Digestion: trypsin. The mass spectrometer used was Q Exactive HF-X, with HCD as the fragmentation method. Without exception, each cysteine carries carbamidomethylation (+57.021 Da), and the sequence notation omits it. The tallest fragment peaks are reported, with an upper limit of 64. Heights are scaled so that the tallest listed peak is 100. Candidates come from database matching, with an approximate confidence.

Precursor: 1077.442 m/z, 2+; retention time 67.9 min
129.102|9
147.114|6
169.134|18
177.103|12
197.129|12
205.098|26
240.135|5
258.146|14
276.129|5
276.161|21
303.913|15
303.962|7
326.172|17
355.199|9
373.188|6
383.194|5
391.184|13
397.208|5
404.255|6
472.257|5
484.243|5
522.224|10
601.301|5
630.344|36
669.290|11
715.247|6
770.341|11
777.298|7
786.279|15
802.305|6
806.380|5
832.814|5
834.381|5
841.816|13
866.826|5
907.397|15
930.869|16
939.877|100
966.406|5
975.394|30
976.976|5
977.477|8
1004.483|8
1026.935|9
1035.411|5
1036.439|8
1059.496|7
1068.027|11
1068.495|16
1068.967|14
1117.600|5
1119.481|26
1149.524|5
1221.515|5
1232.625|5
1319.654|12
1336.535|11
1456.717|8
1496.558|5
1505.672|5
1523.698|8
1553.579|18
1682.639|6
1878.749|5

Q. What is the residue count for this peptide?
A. Number of residues: 19.

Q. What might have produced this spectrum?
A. GFAPVEGCGCPDHTFMDEK
Match confidence: 99%

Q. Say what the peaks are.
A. 129.10 y1-H2O; 147.11 y1; 169.13 internal-PV-CO; 177.10 a2; 197.13 internal-PV; 205.10 b2; 258.15 y2-H2O; 276.16 y2; 326.17 internal-PVE; 373.19 b4; 383.19 internal-PVEG; 391.18 y3; 397.21 internal-APVE; 472.26 b5; 522.22 y4; 601.30 b6; 669.29 y5; 770.34 y6; 777.30 y13 2+; 832.81 y14-H2O 2+; 841.82 y14 2+; 907.40 y7; 930.87 b17-H2O 2+; 939.88 b17 2+; 966.41 y17-H2O 2+; 975.39 y17 2+; 1035.41 b10; 1119.48 y9; 1336.54 y11; 1496.56 y12; 1553.58 y13; 1682.64 y14; 1878.75 b17

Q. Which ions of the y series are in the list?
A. y1, y2, y3, y4, y5, y6, y7, y9, y11, y12, y13, y14 and y17.

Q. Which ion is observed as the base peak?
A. The signal at m/z 939.877 is annotated b17 2+: the first 17 residues (GFAPVEGCGCPDHTFMD), charge 2+.